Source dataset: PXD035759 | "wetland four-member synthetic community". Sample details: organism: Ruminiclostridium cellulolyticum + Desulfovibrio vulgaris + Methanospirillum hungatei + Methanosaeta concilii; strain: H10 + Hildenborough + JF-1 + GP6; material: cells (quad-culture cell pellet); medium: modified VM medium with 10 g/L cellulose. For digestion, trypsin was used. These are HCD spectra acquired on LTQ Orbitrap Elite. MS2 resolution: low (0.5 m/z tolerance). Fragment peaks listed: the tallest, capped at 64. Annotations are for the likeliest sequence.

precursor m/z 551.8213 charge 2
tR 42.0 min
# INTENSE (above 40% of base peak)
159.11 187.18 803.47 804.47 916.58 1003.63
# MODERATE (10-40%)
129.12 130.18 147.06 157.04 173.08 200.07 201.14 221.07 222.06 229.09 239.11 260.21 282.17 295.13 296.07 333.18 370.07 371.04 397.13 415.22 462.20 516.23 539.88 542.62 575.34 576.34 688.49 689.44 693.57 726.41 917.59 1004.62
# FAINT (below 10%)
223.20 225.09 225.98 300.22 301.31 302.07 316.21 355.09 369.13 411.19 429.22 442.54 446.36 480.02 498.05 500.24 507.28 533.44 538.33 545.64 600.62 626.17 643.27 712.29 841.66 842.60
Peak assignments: 129.12 y1-H2O, 147.06 y1, 159.11 a2, 187.18 b2, 282.17 b3-H2O, 300.22 b3, 316.21 y3-NH3, 333.18 y3, 397.13 b4-H2O, 415.22 b4, 462.20 y4, 500.24 a5, 575.34 y5, 576.34 y5 isotope, 688.49 y6, 689.44 y6 isotope, 803.47 y7, 804.47 y7 isotope, 916.58 y8, 917.59 y8 isotope, 1003.63 y9, 1004.62 y9 isotope
Rank 1: VSIDLLESVK (0.99)
PTMs: none
Chemical formula: C49H87N11O17
Monoisotopic mass: 1101.6281 Da
Intensity explained: 59%
Cleavages seen: 8 of 9
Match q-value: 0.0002
Protein match: Hydrogenase assembly chaperone hypC/hupF (Ccel_0463, B8I6F3)
Taxon: Ruminiclostridium cellulolyticum
Order taken from the database: S8-V9